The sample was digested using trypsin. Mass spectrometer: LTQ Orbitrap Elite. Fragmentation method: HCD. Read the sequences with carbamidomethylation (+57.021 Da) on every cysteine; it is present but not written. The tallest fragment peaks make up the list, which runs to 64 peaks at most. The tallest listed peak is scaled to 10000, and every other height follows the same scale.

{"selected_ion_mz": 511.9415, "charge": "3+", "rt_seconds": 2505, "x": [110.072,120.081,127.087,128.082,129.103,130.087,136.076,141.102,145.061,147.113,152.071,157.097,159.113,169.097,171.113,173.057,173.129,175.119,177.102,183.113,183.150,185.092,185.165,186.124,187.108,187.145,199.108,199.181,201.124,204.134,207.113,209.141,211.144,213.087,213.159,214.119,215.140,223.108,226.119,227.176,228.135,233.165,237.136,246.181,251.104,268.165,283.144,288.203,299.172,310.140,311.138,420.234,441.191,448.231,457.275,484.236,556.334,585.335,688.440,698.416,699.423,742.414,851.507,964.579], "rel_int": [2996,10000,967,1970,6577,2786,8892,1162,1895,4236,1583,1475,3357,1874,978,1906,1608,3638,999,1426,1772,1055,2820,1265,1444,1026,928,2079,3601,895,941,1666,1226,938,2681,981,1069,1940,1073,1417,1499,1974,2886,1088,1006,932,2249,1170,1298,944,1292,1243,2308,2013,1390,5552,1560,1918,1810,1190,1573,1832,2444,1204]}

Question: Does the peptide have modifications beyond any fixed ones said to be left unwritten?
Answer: No modification to report.

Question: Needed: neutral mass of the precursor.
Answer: Neutral mass = 3 × (m/z − 1.00728) = 1532.803 Da.

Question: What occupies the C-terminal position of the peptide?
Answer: K = lysine.

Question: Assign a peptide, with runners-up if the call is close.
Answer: DGSYFLYSKLNVK
Assignment confidence: 99%

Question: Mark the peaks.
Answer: {"immonium F": 120.08, "y1-H2O": 129.10, "y1-NH3": 130.09, "immonium Y": 136.08, "a2": 145.06, "y1": 147.11, "b2": 173.06, "y2": 246.18, "y9(2+)": 556.33, "y6": 688.44, "y7": 851.51, "y8": 964.58}

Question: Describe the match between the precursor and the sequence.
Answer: The theoretical value, m/z 511.9364, yields a relative error of +9.9 ppm.